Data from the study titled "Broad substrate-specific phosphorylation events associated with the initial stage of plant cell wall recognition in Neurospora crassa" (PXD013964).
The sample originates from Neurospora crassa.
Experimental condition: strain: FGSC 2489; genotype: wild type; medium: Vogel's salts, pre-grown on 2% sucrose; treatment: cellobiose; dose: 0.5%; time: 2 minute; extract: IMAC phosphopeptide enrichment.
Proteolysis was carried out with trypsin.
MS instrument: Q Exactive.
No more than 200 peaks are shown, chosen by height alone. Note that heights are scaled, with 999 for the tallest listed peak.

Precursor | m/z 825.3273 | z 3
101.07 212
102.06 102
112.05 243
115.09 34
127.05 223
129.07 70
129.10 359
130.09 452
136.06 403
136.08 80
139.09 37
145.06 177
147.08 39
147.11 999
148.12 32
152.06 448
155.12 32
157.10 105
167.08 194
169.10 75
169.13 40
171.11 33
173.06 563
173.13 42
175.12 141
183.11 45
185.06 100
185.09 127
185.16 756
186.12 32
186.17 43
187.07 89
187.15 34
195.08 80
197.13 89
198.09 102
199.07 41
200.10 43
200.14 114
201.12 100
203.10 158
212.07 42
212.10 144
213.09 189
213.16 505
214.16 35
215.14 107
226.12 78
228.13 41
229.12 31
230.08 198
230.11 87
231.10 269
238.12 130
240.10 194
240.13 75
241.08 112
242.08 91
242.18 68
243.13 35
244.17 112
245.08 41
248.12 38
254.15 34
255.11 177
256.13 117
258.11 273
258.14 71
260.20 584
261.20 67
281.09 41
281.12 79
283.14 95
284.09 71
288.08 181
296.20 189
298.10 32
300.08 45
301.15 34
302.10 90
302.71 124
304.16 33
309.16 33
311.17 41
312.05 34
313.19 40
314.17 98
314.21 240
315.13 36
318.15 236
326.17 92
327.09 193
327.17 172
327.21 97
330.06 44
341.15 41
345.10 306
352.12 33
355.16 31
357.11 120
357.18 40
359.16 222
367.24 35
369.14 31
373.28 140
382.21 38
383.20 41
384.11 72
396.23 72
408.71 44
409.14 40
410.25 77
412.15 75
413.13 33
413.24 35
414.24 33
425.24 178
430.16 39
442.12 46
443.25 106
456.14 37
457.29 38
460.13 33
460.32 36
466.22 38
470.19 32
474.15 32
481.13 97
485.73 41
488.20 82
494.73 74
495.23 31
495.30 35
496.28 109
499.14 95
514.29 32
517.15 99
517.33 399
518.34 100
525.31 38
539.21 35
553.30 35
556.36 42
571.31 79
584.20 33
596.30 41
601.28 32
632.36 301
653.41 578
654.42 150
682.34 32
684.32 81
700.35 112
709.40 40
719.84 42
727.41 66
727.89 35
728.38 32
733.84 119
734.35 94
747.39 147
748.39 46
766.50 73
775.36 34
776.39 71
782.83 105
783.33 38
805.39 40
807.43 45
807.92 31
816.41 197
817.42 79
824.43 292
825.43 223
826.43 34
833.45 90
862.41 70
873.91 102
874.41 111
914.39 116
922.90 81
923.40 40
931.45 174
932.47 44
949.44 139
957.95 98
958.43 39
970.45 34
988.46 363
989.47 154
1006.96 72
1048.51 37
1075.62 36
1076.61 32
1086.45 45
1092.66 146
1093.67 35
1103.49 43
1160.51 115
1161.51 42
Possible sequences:
* VLTEQEGDGDGDGDGDS(ph)DDGSIIK (0.99)
Modifications: phosphorylation on S17
Elemental formula: C94H149N26O50P
Mass error: -2.1 ppm
Explained intensity: 40%
Protein match: GMP synthase (NCU06311, Q7SAC0)
Protein positions: 132-155
Organism: Neurospora crassa
Residues the ladder does not order: V1-L2, G7-D16
Annotation:
- 147.11: y1
- 185.16: a2
- 260.20: y2
- 213.16: b2
- 130.09: y1-NH3
- 517.33: y5
- 988.46: y10-H3PO4
- 129.10: y1-H2O
- 345.10: int(GDGD)
- 632.36: y6
- 314.21: b3
- 359.16: int(TEQ)
- 101.07: imm Q
- 230.08: int(GDG)
- 816.41: y8-H3PO4
- 296.20: b3-H2O
- 288.08: int(DGD)
- 425.24: b4-H2O
- 931.45: y9-H3PO4
- 989.47: y10-H3PO4 13C
- 747.39: y7
- 373.28: y3
- 914.39: y8
- 1160.51: y12-H3PO4
- 700.35: b6
- 443.25: b4
- 102.06: imm E
- 518.34: y5 13C
- 302.10: int(EGD)
- 488.20: int(TEQE)
- 817.42: y8-H3PO4 13C
- 571.31: b5
- 494.73: y10-H3PO4²⁺
- 284.09: int(EGD-H2O)
- 242.18: y2-H2O
- 261.20: y2 13C
- 748.39: y7 13C
- 408.71: y8-H3PO4²⁺
- 186.17: a2 13C
- 1103.49: y11-H3PO4
- 430.16: int(QEGD)
- 466.22: y9-H3PO4²⁺
- 460.32: y4
- 315.13: int(QEG)
- 214.16: b2 13C
- 553.30: b5-H2O
- 187.15: y3²⁺
- 148.12: y1 13C
- 682.34: b6-H2O